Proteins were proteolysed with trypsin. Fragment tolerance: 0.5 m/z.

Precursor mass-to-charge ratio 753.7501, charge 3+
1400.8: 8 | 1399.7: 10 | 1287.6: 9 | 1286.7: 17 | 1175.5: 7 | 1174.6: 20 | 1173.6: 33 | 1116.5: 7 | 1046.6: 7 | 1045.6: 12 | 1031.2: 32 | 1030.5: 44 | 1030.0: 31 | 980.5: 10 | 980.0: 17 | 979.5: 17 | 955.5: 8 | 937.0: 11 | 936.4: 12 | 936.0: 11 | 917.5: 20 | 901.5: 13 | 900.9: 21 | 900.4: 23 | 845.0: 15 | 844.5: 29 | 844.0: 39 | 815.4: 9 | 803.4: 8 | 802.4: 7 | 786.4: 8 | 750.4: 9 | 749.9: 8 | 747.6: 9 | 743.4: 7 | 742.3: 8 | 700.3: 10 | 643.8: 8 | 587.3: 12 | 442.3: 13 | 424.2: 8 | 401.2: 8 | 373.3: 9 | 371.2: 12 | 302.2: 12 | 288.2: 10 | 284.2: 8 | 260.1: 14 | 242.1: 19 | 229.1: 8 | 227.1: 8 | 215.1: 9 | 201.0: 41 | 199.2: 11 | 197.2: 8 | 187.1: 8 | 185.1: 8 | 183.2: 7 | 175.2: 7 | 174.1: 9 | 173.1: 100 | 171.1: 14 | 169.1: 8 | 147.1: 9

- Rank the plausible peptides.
  SITSALGMVLLGAKDNTAQQIK
Assignment confidence: 0.99

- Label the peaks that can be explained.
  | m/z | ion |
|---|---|
| 147.1 | y(1) |
| 173.1 | a(2) |
| 183.2 | b(2)-H2O |
| 201.0 | b(2) |
| 242.1 | y(2)-H2O |
| 260.1 | y(2) |
| 284.2 | b(3)-H2O |
| 302.2 | b(3) |
| 371.2 | y(3)-NH3 or b(4)-H2O |
| 442.3 | b(5)-H2O |
| 587.3 | y(5) |
| 643.8 | y(12)++ |
| 700.3 | y(13)++ |
| 750.4 | y(14)++ |
| 786.4 | b(16)++ |
| 802.4 | y(7) |
| 815.4 | y(15)++ |
| 844.0 | y(16)++ |
| 900.9 | y(17)++ |
| 917.5 | y(8) |
| 936.0 | y(18)++ |
| 955.5 | b(10)-H2O |
| 980.0 | y(19)++ |
| 1030.5 | y(20)++ |
| 1045.6 | y(9) |
| 1046.6 | y(9) isotope |
| 1116.5 | y(10) |
| 1173.6 | y(11) |
| 1174.6 | y(11) isotope |
| 1286.7 | y(12) |
| 1287.6 | y(12) isotope |
| 1399.7 | y(13) |
| 1400.8 | y(13) isotope |

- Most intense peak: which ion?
  m/z 173.1 is due to a(2), that is, the first 2 residues (SI), charge 1+, minus CO.

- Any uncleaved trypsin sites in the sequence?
  Uncut after K14; total 1.